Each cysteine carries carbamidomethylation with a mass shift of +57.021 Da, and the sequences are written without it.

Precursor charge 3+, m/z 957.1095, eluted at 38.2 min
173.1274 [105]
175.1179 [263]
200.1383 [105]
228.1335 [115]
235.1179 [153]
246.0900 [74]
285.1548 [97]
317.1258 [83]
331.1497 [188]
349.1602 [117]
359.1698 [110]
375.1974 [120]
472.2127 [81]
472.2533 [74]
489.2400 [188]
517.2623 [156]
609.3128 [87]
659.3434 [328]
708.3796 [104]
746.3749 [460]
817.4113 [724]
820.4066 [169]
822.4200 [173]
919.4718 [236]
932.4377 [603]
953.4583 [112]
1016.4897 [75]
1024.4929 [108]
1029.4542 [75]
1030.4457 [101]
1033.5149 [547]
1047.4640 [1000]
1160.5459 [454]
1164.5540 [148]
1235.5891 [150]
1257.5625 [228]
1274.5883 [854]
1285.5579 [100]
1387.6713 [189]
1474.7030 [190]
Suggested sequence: NPHPNFLVGGMACSINLDDASGLNAER
Estimated probability: 0.99
Formula: C120H189N37O41S2; Precursor mass error: -7.5 ppm; Share of listed intensity explained: 91%; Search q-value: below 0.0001; From protein: Nickel-dependent hydrogenase, large subunit (Fjoh_3907, A5FD05); Residues: 212-238; Species: Flavobacterium johnsoniae; Measured neutral mass: 2868.307 Da
Peak assignments: 175.1179 (y1), 200.1383 (internal-IN-CO), 228.1335 (internal-IN), 235.1179 (internal-PH), 246.0900 (internal-GGM), 285.1548 (internal-GLN), 317.1258 (internal-GGMA), 331.1497 (b3-H2O), 349.1602 (b3), 359.1698 (internal-PNF), 375.1974 (y3), 472.2127 (y4-NH3), 472.2533 (internal-PNFL), 489.2400 (y4), 517.2623 (b10++), 659.3434 (y6), 746.3749 (y7), 817.4113 (y8), 820.4066 (b7), 919.4718 (b8), 932.4377 (y9), 1016.4897 (b10-NH3), 1029.4542 (y10-H2O), 1030.4457 (y10-NH3), 1033.5149 (b10), 1047.4640 (y10), 1160.5459 (y11), 1164.5540 (b11), 1235.5891 (b12), 1257.5625 (y12-NH3), 1274.5883 (y12), 1387.6713 (y13), 1474.7030 (y14)

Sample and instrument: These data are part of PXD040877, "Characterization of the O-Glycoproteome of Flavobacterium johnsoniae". The sample was taken from Flavobacterium johnsoniae UW101. Sample conditions: strain: UW101; material: soluble fraction; extract: SDS-PAGE gel bands, trypsin digest. Proteins were digested with trypsin. MS instrument: Orbitrap Fusion Lumos.